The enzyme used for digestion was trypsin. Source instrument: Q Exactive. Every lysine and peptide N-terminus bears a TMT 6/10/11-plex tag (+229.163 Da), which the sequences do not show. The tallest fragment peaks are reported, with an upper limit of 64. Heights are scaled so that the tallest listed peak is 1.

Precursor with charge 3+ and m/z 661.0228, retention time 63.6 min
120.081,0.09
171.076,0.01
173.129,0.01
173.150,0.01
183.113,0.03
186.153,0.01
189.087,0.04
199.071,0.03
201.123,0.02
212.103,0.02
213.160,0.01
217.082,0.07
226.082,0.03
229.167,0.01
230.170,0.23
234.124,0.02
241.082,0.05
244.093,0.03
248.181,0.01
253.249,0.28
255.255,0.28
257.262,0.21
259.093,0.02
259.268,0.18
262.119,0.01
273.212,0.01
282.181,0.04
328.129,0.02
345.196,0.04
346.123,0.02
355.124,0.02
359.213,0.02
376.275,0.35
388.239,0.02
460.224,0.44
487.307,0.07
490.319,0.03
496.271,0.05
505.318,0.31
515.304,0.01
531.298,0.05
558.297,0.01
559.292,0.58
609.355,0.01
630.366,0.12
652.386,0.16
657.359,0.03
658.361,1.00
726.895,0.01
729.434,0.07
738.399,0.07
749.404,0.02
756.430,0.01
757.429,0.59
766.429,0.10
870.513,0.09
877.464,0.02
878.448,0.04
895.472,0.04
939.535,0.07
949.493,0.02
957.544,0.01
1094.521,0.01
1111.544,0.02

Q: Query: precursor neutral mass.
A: Evaluating 3 × (m/z − 1.00728) gives 1980.047 Da.

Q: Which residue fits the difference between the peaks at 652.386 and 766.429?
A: The observed gap, 114.043, agrees with the residue mass of asparagine (N), 114.043.

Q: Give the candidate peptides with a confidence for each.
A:
- DDVVVLSEENFEK 99%

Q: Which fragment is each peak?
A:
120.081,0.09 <F immonium>
171.076,0.01 <?>
173.129,0.01 <int. LS-CO>
173.150,0.01 <?>
183.113,0.03 <int. LS-H2O>
186.153,0.01 <?>
189.087,0.04 <int. SE-CO>
199.071,0.03 <int. SE-H2O>
201.123,0.02 <int. LS>
212.103,0.02 <?>
213.160,0.01 <int. VL>
217.082,0.07 <int. SE>
226.082,0.03 <int. EN-H2O>
229.167,0.01 <?>
230.170,0.23 <cleaved tag>
234.124,0.02 <int. NF-CO>
241.082,0.05 <int. EE-H2O>
244.093,0.03 <int. EN>
248.181,0.01 <?>
253.249,0.28 <?>
255.255,0.28 <?>
257.262,0.21 <?>
259.093,0.02 <int. EE>
259.268,0.18 <?>
262.119,0.01 <int. NF>
273.212,0.01 <?>
282.181,0.04 <?>
328.129,0.02 <?>
345.196,0.04 <b1>
346.123,0.02 <int. SEE>
355.124,0.02 <?>
359.213,0.02 <?>
376.275,0.35 <y1>
388.239,0.02 <?>
460.224,0.44 <b2>
487.307,0.07 <y2-H2O>
490.319,0.03 <?>
496.271,0.05 <?>
505.318,0.31 <y2>
515.304,0.01 <?>
531.298,0.05 <a3>
558.297,0.01 <?>
559.292,0.58 <b3>
609.355,0.01 <?>
630.366,0.12 <a4>
652.386,0.16 <y3>
657.359,0.03 <?>
658.361,1.00 <b4>
726.895,0.01 <?>
729.434,0.07 <a5>
738.399,0.07 <?>
749.404,0.02 <y4-NH3>
756.430,0.01 <?>
757.429,0.59 <b5>
766.429,0.10 <y4>
870.513,0.09 <b6>
877.464,0.02 <y5-H2O>
878.448,0.04 <y5-NH3>
895.472,0.04 <y5>
939.535,0.07 <b7-H2O>
949.493,0.02 <?>
957.544,0.01 <b7>
1094.521,0.01 <y7-NH3>
1111.544,0.02 <y7>

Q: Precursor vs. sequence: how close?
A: The error is +0.4 ppm relative to the theoretical m/z of 661.0225.

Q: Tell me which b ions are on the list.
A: b1, b2, b3, b4, b5, b6 and b7.